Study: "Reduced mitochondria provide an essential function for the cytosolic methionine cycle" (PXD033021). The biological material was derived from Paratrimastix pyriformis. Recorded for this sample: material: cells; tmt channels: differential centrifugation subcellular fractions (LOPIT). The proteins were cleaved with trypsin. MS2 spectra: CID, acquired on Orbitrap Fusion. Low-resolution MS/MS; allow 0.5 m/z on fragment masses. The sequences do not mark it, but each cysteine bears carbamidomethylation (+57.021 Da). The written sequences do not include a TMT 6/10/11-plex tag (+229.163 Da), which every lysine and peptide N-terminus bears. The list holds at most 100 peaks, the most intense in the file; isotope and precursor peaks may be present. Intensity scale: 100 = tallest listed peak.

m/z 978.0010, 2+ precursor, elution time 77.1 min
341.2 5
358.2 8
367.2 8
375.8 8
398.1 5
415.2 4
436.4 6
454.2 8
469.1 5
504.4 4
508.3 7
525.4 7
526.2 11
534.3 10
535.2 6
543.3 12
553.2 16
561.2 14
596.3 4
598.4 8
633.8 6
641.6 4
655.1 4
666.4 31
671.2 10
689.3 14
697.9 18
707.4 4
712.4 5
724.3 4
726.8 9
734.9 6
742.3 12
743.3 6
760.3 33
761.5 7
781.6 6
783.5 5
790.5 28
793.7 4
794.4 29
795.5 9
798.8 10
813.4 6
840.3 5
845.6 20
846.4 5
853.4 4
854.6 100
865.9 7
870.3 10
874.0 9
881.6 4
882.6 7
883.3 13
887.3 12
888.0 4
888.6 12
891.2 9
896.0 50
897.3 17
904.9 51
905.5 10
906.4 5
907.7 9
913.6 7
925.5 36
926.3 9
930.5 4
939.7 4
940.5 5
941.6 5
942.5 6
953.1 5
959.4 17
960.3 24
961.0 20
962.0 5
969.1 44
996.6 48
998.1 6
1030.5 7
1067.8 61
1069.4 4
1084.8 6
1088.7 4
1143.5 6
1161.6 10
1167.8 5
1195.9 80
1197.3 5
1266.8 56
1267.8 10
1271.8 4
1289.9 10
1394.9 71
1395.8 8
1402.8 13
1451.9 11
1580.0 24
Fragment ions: 854.6 b14(2+) | 1195.9 b9 | 1394.9 b11 | 1067.8 b8 | 1266.8 b10 | 904.9 b15(2+) | 996.6 b7 | 969.1 parent-H2O(2+) | 925.5 b6 | 760.3 y7 | 666.4 b4 | 794.4 b5 | 790.5 b13(2+) | 1580.0 b13 | 697.9 b11(2+) | 959.4 y9 | 553.2 b3 | 561.2 y5 | 689.3 y6 | 1402.8 y13 | 888.6 y8 | 742.3 y7-H2O | 543.3 y5-H2O | 1451.9 b12 | 671.2 y6-H2O | 1267.8 b10 iso1 | 1161.6 y11 | 534.3 b8(2+) | 926.3 b6 iso1 | 795.5 b5 iso1 | 1395.8 b11 iso1 | 454.2 b2 | 367.2 b1 | 358.2 y3-H2O | 1030.5 y10 | 761.5 y7 iso1 | 525.4 a3 | 1143.5 y11-H2O | 942.5 y9-NH3
Suggested sequence: HSVLQMAAQAQGQQTQ
Confidence: high
Elemental formula: C78[13C]4H136N25[15N]O27S; Calculated mass: 1953.9893 Da; Explained intensity: 67%; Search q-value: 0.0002; Taxon: Paratrimastix pyriformis; Observed mass: 1953.987 Da; Order not shown by the fragments: none